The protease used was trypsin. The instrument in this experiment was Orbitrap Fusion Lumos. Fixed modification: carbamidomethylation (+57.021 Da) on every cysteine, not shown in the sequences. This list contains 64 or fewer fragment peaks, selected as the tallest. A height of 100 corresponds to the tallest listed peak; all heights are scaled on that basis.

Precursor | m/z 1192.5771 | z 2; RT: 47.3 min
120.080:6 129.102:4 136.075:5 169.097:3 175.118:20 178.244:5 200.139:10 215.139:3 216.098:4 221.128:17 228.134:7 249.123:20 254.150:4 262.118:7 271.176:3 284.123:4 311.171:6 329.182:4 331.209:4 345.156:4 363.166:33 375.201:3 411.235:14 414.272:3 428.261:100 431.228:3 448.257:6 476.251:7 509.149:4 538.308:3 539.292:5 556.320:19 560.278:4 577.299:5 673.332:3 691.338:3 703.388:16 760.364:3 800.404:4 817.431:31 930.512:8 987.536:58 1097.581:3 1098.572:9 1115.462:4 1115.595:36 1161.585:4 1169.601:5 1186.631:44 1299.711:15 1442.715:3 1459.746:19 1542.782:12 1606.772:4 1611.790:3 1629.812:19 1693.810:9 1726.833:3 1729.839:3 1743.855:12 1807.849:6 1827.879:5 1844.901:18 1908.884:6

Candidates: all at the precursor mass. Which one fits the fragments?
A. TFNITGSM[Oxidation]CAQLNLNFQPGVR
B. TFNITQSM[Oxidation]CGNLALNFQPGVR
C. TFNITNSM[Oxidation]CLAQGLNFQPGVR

Candidate C, TFNITNSM[Oxidation]CLAQGLNFQPGVR. For the b and y ions, the match counts are 13 for A, 13 for B and 20 for C.

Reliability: confident
Annotated peaks:
428.26: y4
987.54: y9
1186.63: y11
1115.60: y10
363.17: b3
817.43: y7
249.12: b2
175.12: y1
556.32: y5
1459.75: y13
1629.81: y15-CH4SO
1844.90: y17-CH4SO
221.13: a2
703.39: y6
1299.71: y12
411.24: y4-NH3
1743.86: y16-CH4SO
1542.78: y14-CH4SO
200.14: int(NI-CO)
1098.57: y10-NH3
1693.81: y15
930.51: y8
476.25: b4
228.13: int(NI)
262.12: int(FN)
120.08: Imm-F
311.17: int(NIT-H2O)
1807.85: y16
448.26: a4
577.30: b5
539.29: y5-NH3
1169.60: y11-NH3
1606.77: y14
331.21: y3
329.18: int(NIT)
254.15: int(PGV)
216.10: int(TN)
345.16: b3-H2O
800.40: y7-NH3
509.15: int(NSM[Oxidation]C)
375.20: int(FNI)
760.36: b7-H2O
673.33: b6-H2O
215.14: int(IT)
1442.72: y13-NH3
691.34: b6